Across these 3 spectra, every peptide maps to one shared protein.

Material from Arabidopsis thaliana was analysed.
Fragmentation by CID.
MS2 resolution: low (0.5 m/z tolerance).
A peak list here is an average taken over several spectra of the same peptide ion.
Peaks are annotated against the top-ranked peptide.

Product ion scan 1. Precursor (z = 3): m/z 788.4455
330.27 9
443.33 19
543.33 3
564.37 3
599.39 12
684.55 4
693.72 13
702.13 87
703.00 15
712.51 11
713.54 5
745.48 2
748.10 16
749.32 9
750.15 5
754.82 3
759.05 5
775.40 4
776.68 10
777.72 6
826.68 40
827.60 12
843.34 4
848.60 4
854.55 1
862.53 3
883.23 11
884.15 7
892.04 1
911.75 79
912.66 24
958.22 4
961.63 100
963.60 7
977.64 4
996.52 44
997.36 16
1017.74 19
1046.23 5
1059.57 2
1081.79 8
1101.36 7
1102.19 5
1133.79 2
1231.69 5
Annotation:
- y3, 564.37
- y6, 848.60
- y7, 961.63
- y13^2, 826.68
- y14^2, 883.23
- y15^2, 911.75
- y17^2, 1017.74
- y18^2, 1081.79
- b2, 330.27
- b3, 443.33
- b5, 599.39
- b6, 712.51
- b8, 977.64
- b12^2, 702.13
- a6, 684.55
- y11^2 or b12-NH3^2, 693.72
- b6 M+1, 713.54
Suggested sequence: [+144.1021]-GQIVGIHQRPGDLGLNIC[+57.0215]K[+144.1021]
Chance of being right: 99%

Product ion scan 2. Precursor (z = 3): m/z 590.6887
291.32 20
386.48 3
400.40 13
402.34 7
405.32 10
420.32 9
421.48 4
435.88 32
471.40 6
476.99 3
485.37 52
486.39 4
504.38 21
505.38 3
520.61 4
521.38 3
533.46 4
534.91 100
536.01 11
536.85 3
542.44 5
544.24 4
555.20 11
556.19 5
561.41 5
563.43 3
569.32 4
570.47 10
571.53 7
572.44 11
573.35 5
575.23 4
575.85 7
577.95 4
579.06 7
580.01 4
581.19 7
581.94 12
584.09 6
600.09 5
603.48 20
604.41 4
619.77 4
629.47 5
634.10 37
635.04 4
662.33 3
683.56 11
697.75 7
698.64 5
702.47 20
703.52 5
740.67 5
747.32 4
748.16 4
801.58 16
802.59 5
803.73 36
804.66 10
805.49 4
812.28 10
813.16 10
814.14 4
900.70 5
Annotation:
- y1, 291.32
- y2, 405.32
- y3, 504.38
- y4, 603.48
- y5, 702.47
- y6, 801.58
- y7, 900.70
- y9^2, 555.20
- b5, 662.33
- b6^2, 400.40
- b7^2, 435.88
- b8^2, 485.37
- b9^2, 534.91
- b11^2, 634.10
- b12^2, 683.56
- y3 M+1, 505.38
- y4 M+1, 604.41
- y5 M+1, 703.52
- y6 M+1, 802.59
Suggested sequence: [+144.1021]-ALEFGHAVVVVVNK[+144.1021]
Chance of being right: 99%

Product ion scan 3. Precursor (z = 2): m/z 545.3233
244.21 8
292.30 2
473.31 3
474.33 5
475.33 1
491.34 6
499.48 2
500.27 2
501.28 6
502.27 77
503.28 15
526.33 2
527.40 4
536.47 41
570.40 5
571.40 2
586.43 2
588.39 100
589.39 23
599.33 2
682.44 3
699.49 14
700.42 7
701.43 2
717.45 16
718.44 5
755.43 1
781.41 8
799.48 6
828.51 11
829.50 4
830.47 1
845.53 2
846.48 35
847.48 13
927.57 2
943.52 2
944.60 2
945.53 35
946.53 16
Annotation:
- y3, 491.34
- y4, 588.39
- y5, 717.45
- y6, 846.48
- b1, 244.21
- b3, 502.27
- b4, 599.33
- b6, 799.48
- y3-H2O, 473.31
- y4-H2O, 570.40
- y5-H2O, 699.49
- y6-H2O, 828.51
- b5-H2O, 682.44
- b6-H2O, 781.41
- p-H2O^2, 536.47
- b3 M+1, 503.28
- y4 M+1, 589.39
- y5 M+1, 718.44
- y6 M+1, 847.48
Suggested sequence: [+144.1021]-VEEPTVK[+144.1021]
Chance of being right: 99%

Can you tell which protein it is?
Putative elongation factor TypA-like SVR3, chloroplastic (SVR3, F4K410).

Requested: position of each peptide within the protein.
ALEFGHAVVVVVNK (193-206), VEEPTVK (379-385), GQIVGIHQRPGDLGLNICK (598-616).

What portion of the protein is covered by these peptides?
40 of its 675 residues (6%).